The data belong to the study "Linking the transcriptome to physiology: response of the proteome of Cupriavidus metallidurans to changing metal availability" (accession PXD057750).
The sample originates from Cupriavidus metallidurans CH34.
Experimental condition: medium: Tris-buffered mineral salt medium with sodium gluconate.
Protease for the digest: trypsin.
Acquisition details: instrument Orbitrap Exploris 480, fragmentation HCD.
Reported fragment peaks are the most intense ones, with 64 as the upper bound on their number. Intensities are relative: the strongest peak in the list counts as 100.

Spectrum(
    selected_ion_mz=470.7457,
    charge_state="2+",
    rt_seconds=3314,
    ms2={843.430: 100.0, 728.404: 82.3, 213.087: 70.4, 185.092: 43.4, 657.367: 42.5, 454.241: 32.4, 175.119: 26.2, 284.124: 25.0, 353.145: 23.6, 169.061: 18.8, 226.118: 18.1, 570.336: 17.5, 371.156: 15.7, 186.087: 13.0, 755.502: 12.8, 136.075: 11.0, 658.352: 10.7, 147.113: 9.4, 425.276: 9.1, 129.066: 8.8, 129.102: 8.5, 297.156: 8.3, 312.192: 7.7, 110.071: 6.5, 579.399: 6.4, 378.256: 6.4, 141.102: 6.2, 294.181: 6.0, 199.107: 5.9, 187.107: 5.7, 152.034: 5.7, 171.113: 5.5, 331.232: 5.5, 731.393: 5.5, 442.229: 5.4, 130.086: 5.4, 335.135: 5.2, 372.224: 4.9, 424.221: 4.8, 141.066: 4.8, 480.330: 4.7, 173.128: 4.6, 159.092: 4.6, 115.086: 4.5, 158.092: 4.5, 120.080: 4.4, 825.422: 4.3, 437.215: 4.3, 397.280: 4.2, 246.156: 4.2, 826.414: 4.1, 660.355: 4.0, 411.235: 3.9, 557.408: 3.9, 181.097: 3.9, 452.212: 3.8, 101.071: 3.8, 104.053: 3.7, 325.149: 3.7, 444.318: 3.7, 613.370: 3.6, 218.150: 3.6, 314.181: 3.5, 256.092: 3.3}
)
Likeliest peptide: PDASVPQAR, 0.99
Mods: none
Calculated monoisotopic mass: 939.4774 Da
Precursor mass error: -0.6 ppm
Intensity explained: 66%
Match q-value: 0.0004
Protein match: Succinate--CoA ligase [ADP-forming] subunit beta (sucC, Q1LR71)
Residues: 170-178
Protein's organism: Cupriavidus metallidurans
Peptide ends: one end was not made by the enzyme
Residues whose order the peaks leave open: V5-Q7
Assigned peaks: y1 at 175.119, y2 at 246.156, y5 at 570.336, y6 at 657.367, y7 at 728.404, y8 at 843.430, b2 at 213.087, b3 at 284.124, b4 at 371.156, y1-NH3 at 158.092, y4-NH3 at 454.241, y8-H2O at 825.422, b4-H2O at 353.145, b5-H2O at 452.212, a2 at 185.092, SV internal at 187.107, PQ internal at 226.118, PQA internal at 297.156, Imm-Q at 101.071